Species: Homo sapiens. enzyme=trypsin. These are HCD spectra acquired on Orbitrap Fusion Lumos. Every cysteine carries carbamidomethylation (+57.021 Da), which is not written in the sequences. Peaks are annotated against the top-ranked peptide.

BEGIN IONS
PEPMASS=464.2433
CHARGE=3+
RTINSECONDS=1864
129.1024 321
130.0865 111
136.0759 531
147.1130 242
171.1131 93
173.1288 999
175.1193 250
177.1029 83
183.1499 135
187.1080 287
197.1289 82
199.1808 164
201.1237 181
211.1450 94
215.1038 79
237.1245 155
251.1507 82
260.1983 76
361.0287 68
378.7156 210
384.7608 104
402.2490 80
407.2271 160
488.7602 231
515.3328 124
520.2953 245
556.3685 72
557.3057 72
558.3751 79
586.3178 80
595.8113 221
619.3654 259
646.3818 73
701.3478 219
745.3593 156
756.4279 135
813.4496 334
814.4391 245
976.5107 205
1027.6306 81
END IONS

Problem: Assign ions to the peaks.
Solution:
y1 +R: 175.1193
y4 +TLM: 520.2953
y5 +V: 619.3654
y6 +H: 756.4279
y6^2+: 378.7156
y7 +G: 813.4496
y7^2+: 407.2271
y8 +Y: 976.5107
y8^2+: 488.7602
y10^2+ +DV: 595.8113
b2 +TV: 201.1237
a2: 173.1288
internal-VD-CO: 187.1080
internal-VD: 215.1038
imm(Y): 136.0759

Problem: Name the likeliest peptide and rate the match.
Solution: TVDVYGHVTLMR (0.99)

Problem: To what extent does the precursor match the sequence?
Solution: Referenced to the computed m/z of 464.2431, the error is +0.4 ppm.

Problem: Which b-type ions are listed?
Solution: b2.

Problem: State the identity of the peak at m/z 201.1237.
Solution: The signal at m/z 201.1237 corresponds to b2, namely the first 2 residues (TV), charge 1+.

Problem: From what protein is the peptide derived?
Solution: Receptor-type tyrosine-protein phosphatase S (PTPRS, Q13332), residues 1614 to 1625.